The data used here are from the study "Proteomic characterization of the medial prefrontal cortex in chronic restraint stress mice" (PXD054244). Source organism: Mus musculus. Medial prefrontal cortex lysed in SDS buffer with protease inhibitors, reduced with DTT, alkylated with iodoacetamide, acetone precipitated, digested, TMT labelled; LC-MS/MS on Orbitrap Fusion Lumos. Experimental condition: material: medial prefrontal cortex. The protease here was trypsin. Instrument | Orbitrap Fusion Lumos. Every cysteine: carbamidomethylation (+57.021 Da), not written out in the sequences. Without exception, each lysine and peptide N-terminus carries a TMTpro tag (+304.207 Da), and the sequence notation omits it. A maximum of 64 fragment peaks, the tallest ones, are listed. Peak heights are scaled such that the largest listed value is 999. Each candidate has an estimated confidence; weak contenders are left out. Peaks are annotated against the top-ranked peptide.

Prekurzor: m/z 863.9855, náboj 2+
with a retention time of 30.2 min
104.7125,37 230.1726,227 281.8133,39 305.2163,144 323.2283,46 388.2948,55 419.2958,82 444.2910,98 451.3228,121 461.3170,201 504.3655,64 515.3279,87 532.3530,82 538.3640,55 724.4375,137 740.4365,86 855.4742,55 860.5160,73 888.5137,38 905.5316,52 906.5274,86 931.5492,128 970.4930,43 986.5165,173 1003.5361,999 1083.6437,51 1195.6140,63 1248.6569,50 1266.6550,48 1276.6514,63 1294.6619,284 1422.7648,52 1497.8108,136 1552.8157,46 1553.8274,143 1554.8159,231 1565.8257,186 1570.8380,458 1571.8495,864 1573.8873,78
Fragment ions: 451.3228 y(1) +K, 724.4375 y(3) +WS, 970.4930 y(5) +MD, 1195.6140 y(7) +PQ, 1266.6550 y(8) +A, 461.3170 b(1) +R, 532.3530 b(2) +A, 888.5137 b(5) +PQM, 1003.5361 b(6) +D, 1276.6514 b(8) +WS, 1248.6569 y(8)-H2O, 515.3279 b(2)-NH3, 740.4365 b(4)-NH3, 986.5165 b(6)-NH3, 504.3655 a(2), 860.5160 a(5), 855.4742 prec-NH3^2, 305.2163 tag ion
What it could be:
- RAPQMDWSK - 0.99
PTMs: only the fixed ones; Chemical formula: C64[13C]14H125N17[15N]4O20S; Theoretical neutral mass: 1725.9482 Da; Precursor mass error: +4.8 ppm; From protein: Na(+)/H(+) exchange regulatory cofactor NHE-RF1 (Nherf1, P70441); Protein positions: 339-347; Measured neutral mass: 1725.956 Da; Stretches of unproven order: P3-Q4, W7-S8